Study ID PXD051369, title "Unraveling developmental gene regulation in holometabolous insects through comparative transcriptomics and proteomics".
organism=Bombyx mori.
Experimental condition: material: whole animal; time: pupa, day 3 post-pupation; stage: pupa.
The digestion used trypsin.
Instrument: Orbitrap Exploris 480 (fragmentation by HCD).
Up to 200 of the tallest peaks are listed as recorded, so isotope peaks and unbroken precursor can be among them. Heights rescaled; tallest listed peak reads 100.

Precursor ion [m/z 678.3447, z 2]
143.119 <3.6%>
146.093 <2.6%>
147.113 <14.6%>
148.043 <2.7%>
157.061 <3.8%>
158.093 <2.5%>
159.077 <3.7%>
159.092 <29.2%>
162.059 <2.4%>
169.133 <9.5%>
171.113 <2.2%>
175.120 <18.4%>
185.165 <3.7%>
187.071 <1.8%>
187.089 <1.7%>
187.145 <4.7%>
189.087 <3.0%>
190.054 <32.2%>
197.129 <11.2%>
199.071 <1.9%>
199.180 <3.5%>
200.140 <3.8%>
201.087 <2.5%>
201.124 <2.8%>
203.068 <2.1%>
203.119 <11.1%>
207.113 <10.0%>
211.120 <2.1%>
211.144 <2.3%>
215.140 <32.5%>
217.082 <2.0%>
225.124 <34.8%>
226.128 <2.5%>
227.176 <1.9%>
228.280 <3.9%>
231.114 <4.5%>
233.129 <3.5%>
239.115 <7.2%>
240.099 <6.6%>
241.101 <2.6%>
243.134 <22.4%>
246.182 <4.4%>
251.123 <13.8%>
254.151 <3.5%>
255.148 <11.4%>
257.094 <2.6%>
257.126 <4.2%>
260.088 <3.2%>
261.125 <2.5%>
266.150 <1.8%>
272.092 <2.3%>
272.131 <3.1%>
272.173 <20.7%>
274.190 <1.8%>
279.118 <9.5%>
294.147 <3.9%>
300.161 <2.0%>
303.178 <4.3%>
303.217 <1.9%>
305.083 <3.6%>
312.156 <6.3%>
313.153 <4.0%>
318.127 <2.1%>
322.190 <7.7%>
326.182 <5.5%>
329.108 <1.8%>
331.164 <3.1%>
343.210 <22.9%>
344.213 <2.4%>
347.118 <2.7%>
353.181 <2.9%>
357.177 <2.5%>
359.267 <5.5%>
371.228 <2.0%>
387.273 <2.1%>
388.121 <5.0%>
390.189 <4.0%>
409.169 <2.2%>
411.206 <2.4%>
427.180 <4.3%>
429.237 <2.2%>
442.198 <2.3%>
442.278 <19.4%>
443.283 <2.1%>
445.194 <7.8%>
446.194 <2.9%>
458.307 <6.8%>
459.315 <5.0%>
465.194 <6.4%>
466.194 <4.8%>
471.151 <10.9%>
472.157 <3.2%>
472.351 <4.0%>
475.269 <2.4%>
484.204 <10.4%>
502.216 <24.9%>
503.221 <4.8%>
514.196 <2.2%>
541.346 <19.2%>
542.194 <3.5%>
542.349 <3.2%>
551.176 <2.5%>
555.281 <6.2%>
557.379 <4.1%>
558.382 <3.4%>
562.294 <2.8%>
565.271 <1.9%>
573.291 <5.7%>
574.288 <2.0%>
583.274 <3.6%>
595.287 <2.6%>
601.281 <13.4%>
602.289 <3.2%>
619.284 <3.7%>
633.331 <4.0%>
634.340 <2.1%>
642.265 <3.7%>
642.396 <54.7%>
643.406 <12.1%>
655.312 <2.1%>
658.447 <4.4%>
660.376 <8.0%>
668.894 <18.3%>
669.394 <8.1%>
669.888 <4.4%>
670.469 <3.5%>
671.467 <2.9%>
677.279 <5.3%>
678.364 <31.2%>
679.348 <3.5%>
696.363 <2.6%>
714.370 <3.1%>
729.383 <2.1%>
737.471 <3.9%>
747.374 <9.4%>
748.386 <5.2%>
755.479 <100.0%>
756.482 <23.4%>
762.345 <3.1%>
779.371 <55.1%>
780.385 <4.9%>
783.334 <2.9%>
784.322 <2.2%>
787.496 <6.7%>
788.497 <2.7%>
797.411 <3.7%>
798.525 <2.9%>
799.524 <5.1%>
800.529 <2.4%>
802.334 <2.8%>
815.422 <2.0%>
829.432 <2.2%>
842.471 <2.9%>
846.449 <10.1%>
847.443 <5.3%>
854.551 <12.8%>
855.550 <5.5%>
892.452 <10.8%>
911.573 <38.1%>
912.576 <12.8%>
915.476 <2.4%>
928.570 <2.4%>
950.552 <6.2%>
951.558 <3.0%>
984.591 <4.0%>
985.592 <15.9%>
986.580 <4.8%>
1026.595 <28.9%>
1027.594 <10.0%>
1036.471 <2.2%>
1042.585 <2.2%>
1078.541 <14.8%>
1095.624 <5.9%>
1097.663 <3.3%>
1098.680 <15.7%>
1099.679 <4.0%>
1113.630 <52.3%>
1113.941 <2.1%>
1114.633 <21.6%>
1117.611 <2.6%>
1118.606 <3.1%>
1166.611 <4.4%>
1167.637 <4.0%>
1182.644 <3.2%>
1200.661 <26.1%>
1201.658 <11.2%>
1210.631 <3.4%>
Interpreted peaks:
y1 +K: 147.113
y2 +V: 246.182
y3 +L: 359.267
y4 +I: 472.351
y6 +SV: 658.447
y7 +E: 787.496
y8 +Y: 950.552
b1 +[Acetyl]-M[Oxidation]: 190.054
b2 +D: 305.083
b3-18: 388.121
b4-18: 551.176
a1: 162.059
y7 M+1: 788.497
y8 M+1: 951.558
Likeliest peptide: [Acetyl]-M[Oxidation]DTYESVILVK - probable
Elemental formula: C60H98N12O21S; Calculated mass: 1354.6690 Da; Mass error: +4.3 ppm; Explained intensity: 7%; Backbone bonds with an ion: 9 of 10; Source protein: NECAP PHear domain-containing protein (A0A8R2LX44); Species: Bombyx mori; Residues whose order the peaks leave open: S6-V7
Likely also present: QQLGEQLVALVR, charge 2, m/z 677.40; its peaks: y1 175.120, b2 257.126, y2 274.190, y3 387.273, y4 458.307, y5 557.379, y7 798.525, y9 984.591